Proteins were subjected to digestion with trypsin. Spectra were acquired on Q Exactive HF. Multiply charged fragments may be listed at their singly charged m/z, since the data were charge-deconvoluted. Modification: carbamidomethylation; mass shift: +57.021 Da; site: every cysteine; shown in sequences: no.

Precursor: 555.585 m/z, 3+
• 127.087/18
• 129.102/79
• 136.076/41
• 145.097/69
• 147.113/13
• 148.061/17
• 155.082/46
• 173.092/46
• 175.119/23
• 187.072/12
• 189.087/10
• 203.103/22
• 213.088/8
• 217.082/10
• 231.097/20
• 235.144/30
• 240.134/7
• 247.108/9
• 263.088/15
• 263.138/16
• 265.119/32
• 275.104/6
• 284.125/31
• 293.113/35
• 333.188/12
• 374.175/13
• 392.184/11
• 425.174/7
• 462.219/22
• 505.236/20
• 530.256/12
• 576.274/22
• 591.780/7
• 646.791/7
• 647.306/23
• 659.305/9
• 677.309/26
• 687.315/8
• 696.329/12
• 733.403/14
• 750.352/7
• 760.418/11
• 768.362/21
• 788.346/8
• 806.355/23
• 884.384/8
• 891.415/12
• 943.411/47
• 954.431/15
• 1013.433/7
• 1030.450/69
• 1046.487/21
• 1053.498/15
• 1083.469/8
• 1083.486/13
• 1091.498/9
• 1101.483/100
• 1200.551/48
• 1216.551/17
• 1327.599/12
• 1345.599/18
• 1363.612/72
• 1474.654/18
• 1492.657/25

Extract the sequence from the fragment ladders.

For the precursor at m/z 555.585 in charge state 3+, the neutral mass is 1663.733 Da.

Series: y; read from: C-terminus; start: water plus a proton (19.018):
y1 148.061: +129.043 = E
y2 263.088: +115.027 = D
y4 462.219: +199.131 = possibly A + K (order not shown)
y6 677.309: +215.090 = possibly N + T, or Q + S (order not shown)
y7 806.355: +129.046 = E
y8 943.411: +137.056 = H
y9 1030.450: +87.039 = S
y10 1101.483: +71.033 = A
y11 1200.551: +99.068 = V
y12 1363.612: +163.061 = Y
y13 1492.657: +129.045 = E
Beyond the last y ion, up to the whole peptide (MH+): 172.08 = possibly A + T (order not shown)

So far the sequence reads {172.08}EYVASHE{215.090}{199.131}DE, with masses in place of the unread parts.

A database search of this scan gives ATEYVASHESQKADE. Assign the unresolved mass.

172.08 = AT (calculated 172.085)
215.090 = SQ (calculated 215.091)
199.131 = KA (calculated 199.132)
The whole peptide comes to 1663.733 Da, against 1663.733 measured.

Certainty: confident, 99%
Ion assignments: 148.061 y1, 263.088 y2, 462.219 y4, 677.309 y6, 806.355 y7, 943.411 y8, 1030.450 y9, 1101.483 y10, 1200.551 y11, 1363.612 y12, 1492.657 y13, 173.092 b2, 659.305 y6-H2O, 788.346 y7-H2O, 1083.469 y10-H2O, 1345.599 y12-H2O, 1474.654 y13-H2O, 155.082 b2-H2O, 284.125 b3-H2O, 145.097 a2, 187.072 internal AD, 189.087 internal ES-CO, 203.103 internal TE-CO, 213.088 internal TE-H2O, 217.082 internal ES, 231.097 internal TE, 235.144 internal YV-CO, 263.138 internal YV, 265.119 internal EY-CO, 275.104 internal EY-H2O, 293.113 internal EY, 374.175 internal EYV-H2O, 392.184 internal EYV, 136.076 imm. Y